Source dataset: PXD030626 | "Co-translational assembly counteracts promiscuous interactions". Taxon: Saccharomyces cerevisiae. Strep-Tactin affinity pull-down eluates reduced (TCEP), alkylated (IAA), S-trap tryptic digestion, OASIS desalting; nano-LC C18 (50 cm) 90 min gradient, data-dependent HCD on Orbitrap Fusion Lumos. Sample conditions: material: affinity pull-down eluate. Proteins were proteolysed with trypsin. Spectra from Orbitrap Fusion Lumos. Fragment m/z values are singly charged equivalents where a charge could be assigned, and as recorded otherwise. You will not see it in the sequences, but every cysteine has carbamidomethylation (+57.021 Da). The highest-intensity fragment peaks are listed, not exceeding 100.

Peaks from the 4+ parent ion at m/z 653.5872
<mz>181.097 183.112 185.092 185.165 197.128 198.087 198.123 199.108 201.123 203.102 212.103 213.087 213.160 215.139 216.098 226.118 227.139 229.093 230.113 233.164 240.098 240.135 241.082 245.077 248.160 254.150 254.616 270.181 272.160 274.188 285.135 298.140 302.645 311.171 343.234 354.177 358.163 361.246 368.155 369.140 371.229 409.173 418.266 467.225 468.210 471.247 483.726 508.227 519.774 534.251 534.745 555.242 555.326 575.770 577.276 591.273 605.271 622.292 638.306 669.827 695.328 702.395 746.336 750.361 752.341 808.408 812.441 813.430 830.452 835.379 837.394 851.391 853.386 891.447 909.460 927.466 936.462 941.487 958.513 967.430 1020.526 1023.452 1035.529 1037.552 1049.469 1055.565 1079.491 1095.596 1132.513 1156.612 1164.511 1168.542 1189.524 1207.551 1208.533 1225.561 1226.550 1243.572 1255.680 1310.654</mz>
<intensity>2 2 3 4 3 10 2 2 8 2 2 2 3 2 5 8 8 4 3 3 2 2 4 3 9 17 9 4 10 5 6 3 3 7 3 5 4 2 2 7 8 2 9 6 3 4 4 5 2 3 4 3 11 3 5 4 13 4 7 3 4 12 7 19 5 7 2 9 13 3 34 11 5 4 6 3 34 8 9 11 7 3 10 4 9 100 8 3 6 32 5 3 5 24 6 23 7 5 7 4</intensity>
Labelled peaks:
1055.565 y9
1156.612 y10
1225.561 b11-H2O
254.150 TGI-H2O internal
605.271 b5-NH3
830.452 y7
702.395 y6
555.326 y5
967.430 b8-NH3
198.087 TN-H2O internal
272.160 TGI internal
958.513 y8
813.430 y7-NH3
418.266 y4
248.160 y2
371.229 TGIV internal
201.123 y4-NH3++
941.487 y8-NH3
226.118 PQ internal
1226.550 b11-NH3
638.306 PQQFH internal
369.140 b3-NH3
1255.680 y11
285.135 HF internal
467.225 b4-H2O
354.177 PQQ internal
752.341 b6-NH3
853.386 b7-NH3
1243.572 b11
216.098 TN internal
471.247 y8-NH3++
534.745 b9-NH3++
695.328 PQQFHG internal
891.447 b16++
1037.552 y9-H2O
622.292 b5
241.082 b2-NH3
483.726 b8-H2O++
185.165 IV-CO internal
270.181 GIV internal
302.645 b5-H2O++
1168.542 b10-H2O
343.234 y3-H2O
534.251 b9-H2O++
468.210 b4-NH3
230.113 a2
197.128 LT-H2O internal
213.160 IV internal
669.827 b12-H2O++
185.092 TT-H2O internal
215.139 LT internal
361.246 y3
203.102 TT internal
368.155 b3-H2O
240.098 b2-H2O
198.123 PQ-CO internal
519.774 y9-NH3++
812.441 y7-H2O
181.097 TP-H2O internal
199.108 TP internal
Likeliest peptide: QEQVHFTNTTGIVTPQQFHGLTK (very strong)
Modifications: none; Theoretical neutral mass: 2610.3190 Da; Explained intensity: 62%; Bonds covered: 12 of 22; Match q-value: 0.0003; Protein match: COPII coat assembly protein SEC16 (SEC16, P48415); Taxon: Saccharomyces cerevisiae; Residues the ladder does not order: Q1-H5, F6-G11, T22-K23